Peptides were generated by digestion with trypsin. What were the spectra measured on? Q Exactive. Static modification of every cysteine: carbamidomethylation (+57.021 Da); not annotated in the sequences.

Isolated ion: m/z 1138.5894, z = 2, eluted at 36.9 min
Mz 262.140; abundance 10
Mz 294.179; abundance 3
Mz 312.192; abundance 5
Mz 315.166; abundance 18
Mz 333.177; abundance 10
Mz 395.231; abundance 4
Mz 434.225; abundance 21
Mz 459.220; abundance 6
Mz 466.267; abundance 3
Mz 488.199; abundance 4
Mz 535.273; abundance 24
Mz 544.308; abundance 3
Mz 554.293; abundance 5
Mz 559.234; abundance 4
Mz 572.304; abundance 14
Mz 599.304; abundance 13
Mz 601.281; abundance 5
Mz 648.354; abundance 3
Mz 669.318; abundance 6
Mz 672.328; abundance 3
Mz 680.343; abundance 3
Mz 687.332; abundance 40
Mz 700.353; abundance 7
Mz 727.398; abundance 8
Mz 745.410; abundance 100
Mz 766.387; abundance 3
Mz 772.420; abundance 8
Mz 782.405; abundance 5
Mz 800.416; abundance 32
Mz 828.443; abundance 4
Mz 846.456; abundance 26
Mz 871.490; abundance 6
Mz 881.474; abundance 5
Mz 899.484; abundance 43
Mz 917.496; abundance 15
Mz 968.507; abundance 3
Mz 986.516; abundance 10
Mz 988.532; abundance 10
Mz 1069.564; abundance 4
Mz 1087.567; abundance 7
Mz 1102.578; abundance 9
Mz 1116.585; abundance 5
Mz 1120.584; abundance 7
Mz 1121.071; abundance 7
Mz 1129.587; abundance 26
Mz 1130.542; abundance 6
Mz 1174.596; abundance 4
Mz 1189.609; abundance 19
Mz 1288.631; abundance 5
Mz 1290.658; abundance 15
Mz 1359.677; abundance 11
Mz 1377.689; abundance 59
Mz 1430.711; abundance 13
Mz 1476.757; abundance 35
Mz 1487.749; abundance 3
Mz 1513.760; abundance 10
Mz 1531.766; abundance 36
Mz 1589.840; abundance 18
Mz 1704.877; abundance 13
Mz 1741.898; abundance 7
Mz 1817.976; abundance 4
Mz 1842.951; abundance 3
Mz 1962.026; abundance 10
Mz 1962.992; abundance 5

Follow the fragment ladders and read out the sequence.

Precursor at m/z 1138.5894 and 2+, hence neutral mass 2275.164 Da.

y series from the C-terminal end, starting value H2O + H+ (19.018):
y2 262.140: +243.122 = possibly D + K, or R + S
y3 333.177: +71.037 = A
y4 434.225: +101.048 = T
y5 535.273: +101.048 = T
y6 648.354: +113.081 = L/I
y7 745.410: +97.056 = P
y8 846.456: +101.046 = T
y9 917.496: +71.040 = A
y10 988.532: +71.036 = A
y11 1102.578: +114.046 = N
y12 1189.609: +87.031 = S
y13 1290.658: +101.049 = T
y14 1377.689: +87.031 = S
y15 1476.757: +99.068 = V
y16 1589.840: +113.083 = L/I
y17 1704.877: +115.037 = D
From the last y ion to the intact peptide (MH+): 571.29 = a stretch of undetermined residues

The b ions, taken from the N-terminus, build up from a proton (1.007):
b 315.166: +314.159 = possibly K + W
b 459.220: +144.054 = possibly G + S
b 572.304: +113.084 = L/I
b 687.332: +115.028 = D
b 800.416: +113.084 = L/I
b 899.484: +99.068 = V
b 986.516: +87.032 = S
b 1087.567: +101.051 = T
b 1174.596: +87.029 = S
b 1288.631: +114.035 = N
b 1359.677: +71.046 = A
b 1430.711: +71.034 = A
b 1531.766: +101.055 = T
b 1741.898: +210.132 = possibly L/I + P
b 1842.951: +101.053 = T

From these steps alone: <gap 314.159><gap 144.054>LDLVSTSNAATPLTTA<gap 243.122>. I and L are not distinguished.

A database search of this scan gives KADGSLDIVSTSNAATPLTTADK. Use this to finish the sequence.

Gap 314.159 -> KAD (314.159)
Gap 144.054 -> GS (144.053)
Gap 243.122 -> DK (243.122)
The whole peptide comes to 2275.154 Da, against 2275.164 measured.

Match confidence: firm, 99%
Peak labels:
y2	262.140
int. TPL-H2O	294.179
int. TPL	312.192
b3	315.166
y3	333.177
y4	434.225
b5	459.220
y5	535.273
a6	544.308
b6-H2O	554.293
b6	572.304
int. PLTTAD	599.304
y6	648.354
b7-H2O	669.318
b14 2+	680.343
b7	687.332
y7-H2O	727.398
y7	745.410
b16 2+	766.387
a8	772.420
b8-H2O	782.405
b8	800.416
y8-H2O	828.443
y8	846.456
a9	871.490
b9-H2O	881.474
b9	899.484
y9	917.496
b10-H2O	968.507
b10	986.516
y10	988.532
b11-H2O	1069.564
b11	1087.567
y11	1102.578
p-H2O 2+	1129.587
b12	1174.596
y12	1189.609
b13	1288.631
y13	1290.658
b14	1359.677
y14	1377.689
b15	1430.711
y15	1476.757
b16-H2O	1513.760
b16	1531.766
y16	1589.840
y17	1704.877
b18	1741.898
b19	1842.951